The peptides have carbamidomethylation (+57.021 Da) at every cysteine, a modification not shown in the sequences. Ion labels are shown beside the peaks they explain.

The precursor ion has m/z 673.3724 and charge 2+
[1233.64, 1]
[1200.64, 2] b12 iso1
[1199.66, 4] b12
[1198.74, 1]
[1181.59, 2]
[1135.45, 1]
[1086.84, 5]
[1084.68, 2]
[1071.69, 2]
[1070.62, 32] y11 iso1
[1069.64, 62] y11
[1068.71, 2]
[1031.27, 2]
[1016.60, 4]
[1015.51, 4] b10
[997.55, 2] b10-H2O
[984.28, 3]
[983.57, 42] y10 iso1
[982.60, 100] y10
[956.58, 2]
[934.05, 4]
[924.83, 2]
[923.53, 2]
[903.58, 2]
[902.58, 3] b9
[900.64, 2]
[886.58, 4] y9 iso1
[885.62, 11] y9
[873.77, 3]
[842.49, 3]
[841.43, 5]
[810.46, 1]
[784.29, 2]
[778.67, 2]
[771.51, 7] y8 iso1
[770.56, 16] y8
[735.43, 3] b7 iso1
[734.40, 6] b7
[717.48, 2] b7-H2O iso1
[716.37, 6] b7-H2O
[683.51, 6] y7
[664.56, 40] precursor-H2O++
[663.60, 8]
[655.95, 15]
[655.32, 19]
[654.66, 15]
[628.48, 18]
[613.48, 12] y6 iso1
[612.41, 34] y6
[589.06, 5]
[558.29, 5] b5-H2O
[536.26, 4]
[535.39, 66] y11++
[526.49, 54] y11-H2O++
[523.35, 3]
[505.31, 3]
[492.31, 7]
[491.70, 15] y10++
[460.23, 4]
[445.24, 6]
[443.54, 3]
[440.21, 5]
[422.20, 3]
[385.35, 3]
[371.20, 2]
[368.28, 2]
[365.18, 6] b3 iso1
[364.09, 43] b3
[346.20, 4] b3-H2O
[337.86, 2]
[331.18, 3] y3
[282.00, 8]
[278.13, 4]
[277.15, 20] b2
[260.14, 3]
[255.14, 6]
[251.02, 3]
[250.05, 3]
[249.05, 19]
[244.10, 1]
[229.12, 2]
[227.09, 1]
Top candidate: LYSPDSAPALAIK
Match probability: 0.99
Not ruled out: nothing close
PTMs: none
Molecular formula: C62H100N14O19
Theoretical neutral mass: 1344.7289 Da
Precursor error: +1.0 ppm
Bond coverage: 9 of 12
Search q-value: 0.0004
Residues whose order the peaks leave open: L1-Y2, P8-A9, A11-I12

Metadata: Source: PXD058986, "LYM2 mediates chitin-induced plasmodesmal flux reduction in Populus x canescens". The analysed material came from Populus tremula x Populus alba. Experimental condition: strain: INRA 717-1B4; material: leaf; extract: chitin bead affinity pull-down, SDS-PAGE gel slice in-gel tryptic digest. Enzymatic digestion was performed using trypsin. Analysis was carried out on LTQ Orbitrap Velos. Expect fragment mass errors of up to 0.5 m/z.